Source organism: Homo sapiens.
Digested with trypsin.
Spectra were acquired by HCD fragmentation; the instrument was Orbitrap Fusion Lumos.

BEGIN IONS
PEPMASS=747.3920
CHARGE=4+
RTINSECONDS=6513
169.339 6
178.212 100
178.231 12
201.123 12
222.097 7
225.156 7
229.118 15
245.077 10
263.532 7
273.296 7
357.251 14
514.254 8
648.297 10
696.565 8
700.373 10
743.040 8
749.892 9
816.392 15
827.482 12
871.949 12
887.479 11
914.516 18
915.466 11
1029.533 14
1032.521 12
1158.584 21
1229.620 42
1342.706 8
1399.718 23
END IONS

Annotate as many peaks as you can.
201.123 (a2) | 229.118 (b2) | 245.077 (int. DE) | 357.251 (y3) | 648.297 (b5) | 700.373 (y12++) | 749.892 (y13++) | 816.392 (b7-H2O) | 827.482 (y6) | 871.949 (y15++) | 914.516 (y7) | 915.466 (b8-H2O) | 1029.533 (y8) | 1032.521 (b9) | 1158.584 (y9) | 1229.620 (y10) | 1342.706 (y11) | 1399.718 (y12)

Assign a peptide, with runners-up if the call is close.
{"DLQQYVSVVVLDEVGLAEDSPK[GG]MPLK": "secure"}

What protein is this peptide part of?
E3 ubiquitin-protein ligase RNF213 (RNF213, Q63HN8), residues 2833 to 2858.

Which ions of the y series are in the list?
y3, y6, y7, y8, y9, y10, y11, y12, y13 and y15.

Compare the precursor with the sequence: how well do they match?
Theoretical m/z = 747.3915, thus error = +0.7 ppm.